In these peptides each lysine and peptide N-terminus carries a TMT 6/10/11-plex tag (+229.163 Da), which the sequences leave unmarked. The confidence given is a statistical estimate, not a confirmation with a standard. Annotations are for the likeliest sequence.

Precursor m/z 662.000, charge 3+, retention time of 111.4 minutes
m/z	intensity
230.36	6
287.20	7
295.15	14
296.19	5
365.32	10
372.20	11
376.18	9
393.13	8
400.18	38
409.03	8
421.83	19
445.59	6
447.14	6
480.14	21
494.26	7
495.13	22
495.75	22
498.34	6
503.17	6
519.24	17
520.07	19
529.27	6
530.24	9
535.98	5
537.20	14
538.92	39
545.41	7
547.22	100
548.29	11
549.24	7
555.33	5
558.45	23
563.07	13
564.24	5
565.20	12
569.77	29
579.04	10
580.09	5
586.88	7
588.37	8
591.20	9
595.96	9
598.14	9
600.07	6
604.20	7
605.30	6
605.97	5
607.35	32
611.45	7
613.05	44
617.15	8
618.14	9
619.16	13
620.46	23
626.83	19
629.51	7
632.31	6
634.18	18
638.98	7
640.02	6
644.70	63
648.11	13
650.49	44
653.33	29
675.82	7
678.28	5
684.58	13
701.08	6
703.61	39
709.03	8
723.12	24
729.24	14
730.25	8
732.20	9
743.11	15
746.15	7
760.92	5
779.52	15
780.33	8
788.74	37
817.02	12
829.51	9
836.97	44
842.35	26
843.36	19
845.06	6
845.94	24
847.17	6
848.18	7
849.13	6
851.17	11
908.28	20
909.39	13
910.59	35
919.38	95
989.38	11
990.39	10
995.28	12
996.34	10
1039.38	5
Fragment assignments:
295.15 y2 +FE
409.03 y3 +N
908.28 y9
995.28 y10 +S
729.24 b4
842.35 b5 +L
989.38 b6 +F
538.92 b7(2+) +S
595.96 b9(2+) +GG
703.61 b11(2+) +NT
732.20 b12(2+) +G
788.74 b13(2+) +I
919.38 b15(2+) +NF
558.45 b8-H2O(2+)
779.52 b13-H2O(2+)
730.25 b4 13C
909.39 y9 13C
996.34 y10 13C
Matches:
1) LEQELFSGGNTGINFE (confidence 90%)
Share of listed intensity explained: 25%; Bond coverage: 10 of 15; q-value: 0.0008; Neutral mass: 1982.978 Da; Specificity: one end was not made by the enzyme; Order taken from the database: L1-E4, N10-T11

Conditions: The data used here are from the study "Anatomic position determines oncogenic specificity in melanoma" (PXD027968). The sample was sourced from Homo sapiens. Experimental condition: strain: WM3918; material: melanoma cells; genotype: CRKL overexpression; extract: anti-V5 immunoprecipitation; multiplexed groups: V5-tagged CRKL bait (6 replicates) and untagged CRKL control (5 replicates). Digestion was done with trypsin. Fragmentation: CID; instrument: Orbitrap Fusion Lumos. Fragment tolerance: 0.5 m/z.